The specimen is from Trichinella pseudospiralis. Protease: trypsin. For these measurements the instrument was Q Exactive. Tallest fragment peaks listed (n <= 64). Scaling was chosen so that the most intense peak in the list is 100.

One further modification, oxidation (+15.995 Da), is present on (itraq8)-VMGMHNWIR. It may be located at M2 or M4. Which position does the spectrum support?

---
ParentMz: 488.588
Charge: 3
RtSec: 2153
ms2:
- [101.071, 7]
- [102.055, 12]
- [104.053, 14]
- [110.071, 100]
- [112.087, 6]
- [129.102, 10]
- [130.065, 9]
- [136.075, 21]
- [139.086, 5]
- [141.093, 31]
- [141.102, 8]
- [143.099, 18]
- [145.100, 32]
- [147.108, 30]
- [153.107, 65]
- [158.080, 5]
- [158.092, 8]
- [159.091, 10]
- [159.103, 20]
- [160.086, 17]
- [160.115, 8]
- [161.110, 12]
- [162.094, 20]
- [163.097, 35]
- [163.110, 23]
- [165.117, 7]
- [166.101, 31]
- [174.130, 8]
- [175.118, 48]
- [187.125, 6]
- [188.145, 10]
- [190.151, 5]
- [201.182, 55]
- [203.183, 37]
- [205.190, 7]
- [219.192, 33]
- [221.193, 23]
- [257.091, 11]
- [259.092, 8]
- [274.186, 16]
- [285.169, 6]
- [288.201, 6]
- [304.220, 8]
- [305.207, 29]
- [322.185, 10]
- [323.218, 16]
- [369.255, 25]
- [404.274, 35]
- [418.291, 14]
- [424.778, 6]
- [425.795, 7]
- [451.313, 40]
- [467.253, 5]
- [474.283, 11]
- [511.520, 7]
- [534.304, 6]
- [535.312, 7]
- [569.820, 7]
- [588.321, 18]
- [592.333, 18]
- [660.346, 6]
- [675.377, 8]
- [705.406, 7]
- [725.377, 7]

The location is M4: (itraq8)-VMGM(ox)HNWIR. Judged by b2+ at 535.312 and b3+ at 592.333, the fit is to M4 and not to M2.

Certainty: 99%
Peak assignments: Imm-M = 104.053; Imm-H = 110.071; Imm-R-NH3 = 112.087; y1-NH3+ = 158.092; Imm-W = 159.091; y1+ = 175.118; y2+ = 288.201; b1+ = 404.274; p-CH4SO+++ = 467.253; y3+ = 474.283; b2+ = 535.312; y4+ = 588.321; b3+ = 592.333; b4-CH4SO+ = 675.377; y5+ = 725.377